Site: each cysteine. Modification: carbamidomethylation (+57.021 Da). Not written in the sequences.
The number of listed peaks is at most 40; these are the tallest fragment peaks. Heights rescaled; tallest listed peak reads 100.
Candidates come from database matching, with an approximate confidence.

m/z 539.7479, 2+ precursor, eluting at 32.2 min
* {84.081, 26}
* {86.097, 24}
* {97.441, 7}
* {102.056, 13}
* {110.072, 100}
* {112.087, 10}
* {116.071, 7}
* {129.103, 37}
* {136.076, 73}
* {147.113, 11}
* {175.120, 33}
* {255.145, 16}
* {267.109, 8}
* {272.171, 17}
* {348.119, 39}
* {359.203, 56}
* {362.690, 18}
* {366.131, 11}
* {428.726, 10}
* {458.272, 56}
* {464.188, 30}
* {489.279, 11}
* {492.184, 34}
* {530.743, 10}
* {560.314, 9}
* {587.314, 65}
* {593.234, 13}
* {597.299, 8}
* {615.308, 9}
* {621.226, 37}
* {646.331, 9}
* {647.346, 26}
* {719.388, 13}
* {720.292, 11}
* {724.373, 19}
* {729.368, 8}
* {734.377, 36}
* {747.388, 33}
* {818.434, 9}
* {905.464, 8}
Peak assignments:
175.120 → y1
272.171 → y2
359.203 → y3
458.272 → y4
587.314 → y5
724.373 → y6
362.690 → y6++
492.184 → b4
621.226 → b5
720.292 → b6
255.145 → y2-NH3
464.188 → a4
593.234 → a5
530.743 → parent-H2O++
267.109 → internal EH
102.056 → immonium E
110.072 → immonium H
112.087 → immonium R-NH3
Shortlist:
1) [-17.0265]-QNEHEVSPR (confidence 0.99)
PTMs: cyclisation to pyroglutamate on the N-terminus; Calculated mass: 1077.4839 Da; Matched intensity: 56%; Bonds covered: 6 of 8; Species: Mus musculus; Neutral mass: 1077.481 Da; Stretches of unproven order: Q1-E3

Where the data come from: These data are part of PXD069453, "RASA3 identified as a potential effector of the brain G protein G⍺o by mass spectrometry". The analysed material came from Mus musculus. Protein cleavage by trypsin. Mass spectrometer: Q Exactive Plus.